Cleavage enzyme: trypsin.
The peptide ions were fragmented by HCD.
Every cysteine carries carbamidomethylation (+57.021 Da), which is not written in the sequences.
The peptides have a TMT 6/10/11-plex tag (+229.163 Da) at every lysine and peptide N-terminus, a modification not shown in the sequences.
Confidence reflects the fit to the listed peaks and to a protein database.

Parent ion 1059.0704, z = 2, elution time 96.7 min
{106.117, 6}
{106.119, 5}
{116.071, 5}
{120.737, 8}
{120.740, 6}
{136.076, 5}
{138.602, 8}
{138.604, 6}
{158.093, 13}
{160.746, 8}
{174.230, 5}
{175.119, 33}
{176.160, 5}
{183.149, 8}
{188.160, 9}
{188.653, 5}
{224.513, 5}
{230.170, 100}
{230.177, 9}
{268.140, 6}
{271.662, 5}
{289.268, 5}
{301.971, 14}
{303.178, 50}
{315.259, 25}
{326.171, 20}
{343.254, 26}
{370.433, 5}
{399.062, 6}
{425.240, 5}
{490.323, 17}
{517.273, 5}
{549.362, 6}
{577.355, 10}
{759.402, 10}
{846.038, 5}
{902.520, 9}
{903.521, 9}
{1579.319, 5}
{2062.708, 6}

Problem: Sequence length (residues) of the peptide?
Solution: It contains 17 residues.

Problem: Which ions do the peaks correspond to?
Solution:
230.170: tag ion
303.178: y3
175.119: y1
343.254: b1
315.259: a1
326.171: internal-PLD
490.323: b2
158.093: y1-NH3
759.402: y7
577.355: b3
903.521: b6 13C
902.520: b6
549.362: a3
517.273: y5
425.240: internal-PLDV

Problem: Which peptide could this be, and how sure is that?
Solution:
1) IFSPLDVEIDLEVDGAR | near certain, 99%

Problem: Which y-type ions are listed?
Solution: y1, y3, y5 and y7.

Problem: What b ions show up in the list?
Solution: b1, b2, b3 and b6.

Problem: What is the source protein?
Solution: Nuclear RNA export factor 2 (nxf2, Q9VV73), residues 291 to 307.